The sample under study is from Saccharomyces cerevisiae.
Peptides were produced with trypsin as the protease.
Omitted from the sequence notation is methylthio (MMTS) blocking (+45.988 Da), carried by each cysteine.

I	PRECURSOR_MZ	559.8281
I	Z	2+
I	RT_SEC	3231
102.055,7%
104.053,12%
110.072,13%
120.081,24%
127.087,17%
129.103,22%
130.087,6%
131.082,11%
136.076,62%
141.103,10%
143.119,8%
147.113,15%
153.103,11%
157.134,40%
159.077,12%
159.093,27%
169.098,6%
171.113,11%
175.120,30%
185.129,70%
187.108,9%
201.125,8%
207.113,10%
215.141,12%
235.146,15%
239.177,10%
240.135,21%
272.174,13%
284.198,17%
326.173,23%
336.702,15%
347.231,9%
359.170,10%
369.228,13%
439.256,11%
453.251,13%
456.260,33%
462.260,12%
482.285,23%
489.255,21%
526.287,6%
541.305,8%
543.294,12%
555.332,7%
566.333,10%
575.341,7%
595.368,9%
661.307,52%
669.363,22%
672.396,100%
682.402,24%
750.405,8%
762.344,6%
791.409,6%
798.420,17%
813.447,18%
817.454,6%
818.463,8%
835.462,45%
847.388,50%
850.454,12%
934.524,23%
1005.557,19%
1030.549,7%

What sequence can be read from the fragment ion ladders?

The neutral mass calculated from the precursor m/z 559.8281 and charge 2+ is 1117.642 Da.

Reading the y ions from the C-terminus, with water plus a proton (19.018) as the start:
y1 147.113: +128.095 = K
y3 347.231: +200.118 = a gap consistent with L/I + S, or T + V
y4 462.260: +115.029 = D
y5 575.341: +113.081 = L/I
y6 672.396: +97.055 = P
y7 835.462: +163.066 = Y
y8 934.524: +99.062 = V
y9 1005.557: +71.033 = A
The last y ion falls 113.09 short of MH+, which corresponds to L/I

In the b series, reading runs from the N-terminus and begins at a proton (1.007):
b2 185.129: +184.122 = a gap consistent with A + L/I
b3 284.198: +99.069 = V

Combined: LAVYPLD(200.118 Da)K. These steps give only the mass of each gap. Read L as L or I.

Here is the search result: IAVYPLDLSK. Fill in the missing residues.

200.118: LS, 200.116 by calculation
Total: 1117.638 Da calculated, 1117.642 Da from the precursor.

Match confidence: very strong, 99%
Peak assignments: 147.113 (y(1)) | 347.231 (y(3)) | 462.260 (y(4)) | 575.341 (y(5)) | 672.396 (y(6)) | 336.702 (y(6)(2+)) | 835.462 (y(7)) | 934.524 (y(8)) | 1005.557 (y(9)) | 185.129 (b(2)) | 284.198 (b(3)) | 129.103 (y(1)-H2O) | 130.087 (y(1)-NH3) | 817.454 (y(7)-H2O) | 157.134 (a(2)) | 326.173 (PLD internal) | 439.256 (PLDL internal) | 526.287 (PLDLS internal) | 136.076 (immonium Y)